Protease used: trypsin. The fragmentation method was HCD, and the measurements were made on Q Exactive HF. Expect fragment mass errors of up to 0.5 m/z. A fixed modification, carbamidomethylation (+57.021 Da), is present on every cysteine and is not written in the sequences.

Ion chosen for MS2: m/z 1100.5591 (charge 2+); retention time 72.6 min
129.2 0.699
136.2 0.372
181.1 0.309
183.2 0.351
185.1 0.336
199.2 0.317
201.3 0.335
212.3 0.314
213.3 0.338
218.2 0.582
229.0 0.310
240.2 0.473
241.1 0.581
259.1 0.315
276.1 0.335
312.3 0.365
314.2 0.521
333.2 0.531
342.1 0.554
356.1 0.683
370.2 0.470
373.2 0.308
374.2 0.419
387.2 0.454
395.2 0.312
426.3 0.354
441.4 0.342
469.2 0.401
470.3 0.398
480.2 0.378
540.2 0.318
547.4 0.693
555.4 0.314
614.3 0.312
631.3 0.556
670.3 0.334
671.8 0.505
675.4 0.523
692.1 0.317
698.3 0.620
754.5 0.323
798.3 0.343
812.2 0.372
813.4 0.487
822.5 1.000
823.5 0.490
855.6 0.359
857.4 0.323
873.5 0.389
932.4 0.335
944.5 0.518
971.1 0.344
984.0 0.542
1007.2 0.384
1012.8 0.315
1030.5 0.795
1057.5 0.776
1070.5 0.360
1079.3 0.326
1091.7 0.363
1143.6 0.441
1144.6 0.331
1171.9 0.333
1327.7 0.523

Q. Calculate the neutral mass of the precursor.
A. Computed: 2199.104 Da. Method: (m/z − 1.00728) × 2.

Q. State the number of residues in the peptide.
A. 19 residues long.

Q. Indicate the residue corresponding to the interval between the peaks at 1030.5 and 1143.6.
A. The gap is 113.1, which matches leucine or isoleucine (L/I), residue mass 113.1.

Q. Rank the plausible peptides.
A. KEEEDLEALIAHFQTLDAK - 0.99

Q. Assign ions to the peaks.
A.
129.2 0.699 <n/a>
136.2 0.372 <n/a>
181.1 0.309 <n/a>
183.2 0.351 <n/a>
185.1 0.336 <n/a>
199.2 0.317 <n/a>
201.3 0.335 <n/a>
212.3 0.314 <n/a>
213.3 0.338 <n/a>
218.2 0.582 <y2>
229.0 0.310 <n/a>
240.2 0.473 <b2-H2O>
241.1 0.581 <b2-NH3>
259.1 0.315 <n/a>
276.1 0.335 <n/a>
312.3 0.365 <n/a>
314.2 0.521 <n/a>
333.2 0.531 <y3>
342.1 0.554 <n/a>
356.1 0.683 <n/a>
370.2 0.470 <b3-NH3>
373.2 0.308 <n/a>
374.2 0.419 <n/a>
387.2 0.454 <b3>
395.2 0.312 <n/a>
426.3 0.354 <n/a>
441.4 0.342 <n/a>
469.2 0.401 <n/a>
470.3 0.398 <n/a>
480.2 0.378 <n/a>
540.2 0.318 <n/a>
547.4 0.693 <y5>
555.4 0.314 <n/a>
614.3 0.312 <n/a>
631.3 0.556 <b5>
670.3 0.334 <n/a>
671.8 0.505 <n/a>
675.4 0.523 <y6>
692.1 0.317 <n/a>
698.3 0.620 <n/a>
754.5 0.323 <n/a>
798.3 0.343 <n/a>
812.2 0.372 <n/a>
813.4 0.487 <n/a>
822.5 1.000 <y7>
823.5 0.490 <y7 M+1>
855.6 0.359 <n/a>
857.4 0.323 <n/a>
873.5 0.389 <b7>
932.4 0.335 <n/a>
944.5 0.518 <b8>
971.1 0.344 <n/a>
984.0 0.542 <n/a>
1007.2 0.384 <n/a>
1012.8 0.315 <n/a>
1030.5 0.795 <y9>
1057.5 0.776 <b9>
1070.5 0.360 <n/a>
1079.3 0.326 <n/a>
1091.7 0.363 <parent-H2O 2+>
1143.6 0.441 <y10>
1144.6 0.331 <y10 M+1>
1171.9 0.333 <n/a>
1327.7 0.523 <y12>